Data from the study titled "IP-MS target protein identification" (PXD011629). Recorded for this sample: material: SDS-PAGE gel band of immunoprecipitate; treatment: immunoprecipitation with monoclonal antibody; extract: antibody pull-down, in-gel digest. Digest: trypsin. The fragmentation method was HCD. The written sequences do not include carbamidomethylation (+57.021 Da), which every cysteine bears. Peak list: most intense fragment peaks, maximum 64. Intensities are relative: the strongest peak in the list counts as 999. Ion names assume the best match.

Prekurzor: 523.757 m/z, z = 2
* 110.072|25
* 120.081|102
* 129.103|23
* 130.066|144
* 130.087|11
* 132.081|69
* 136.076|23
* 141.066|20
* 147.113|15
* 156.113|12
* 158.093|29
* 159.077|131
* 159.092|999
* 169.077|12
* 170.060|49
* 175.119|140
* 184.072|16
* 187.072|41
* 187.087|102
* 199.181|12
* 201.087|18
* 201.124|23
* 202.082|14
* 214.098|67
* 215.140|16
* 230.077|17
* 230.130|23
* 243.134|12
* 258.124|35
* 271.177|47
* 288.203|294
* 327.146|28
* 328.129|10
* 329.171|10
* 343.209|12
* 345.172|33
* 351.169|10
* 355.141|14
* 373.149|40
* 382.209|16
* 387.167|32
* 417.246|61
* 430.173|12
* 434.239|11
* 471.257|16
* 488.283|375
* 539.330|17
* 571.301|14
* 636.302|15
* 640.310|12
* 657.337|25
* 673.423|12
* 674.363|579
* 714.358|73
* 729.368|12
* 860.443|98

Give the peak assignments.
175.119 y1 +R | 288.203 y2 +I | 417.246 y3 +E | 488.283 y4 +A | 674.363 y5 +W | 860.443 y6 +W | 187.072 b2 +DA | 373.149 b3 +W | 158.093 y1-NH3 | 271.177 y2-NH3 | 471.257 y4-NH3 | 657.337 y5-NH3 | 329.171 y5-NH3²⁺ | 355.141 b3-H2O | 159.077 a2 | 201.087 int(AE) | 215.140 int(EI-CO) | 230.130 int(AW-CO) | 243.134 int(EI) | 258.124 int(AW) | 387.167 int(WAE) | 159.092 imm(W)

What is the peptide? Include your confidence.
DAWWAEIR
Chance of being right: 99%

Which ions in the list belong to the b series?
b2 and b3.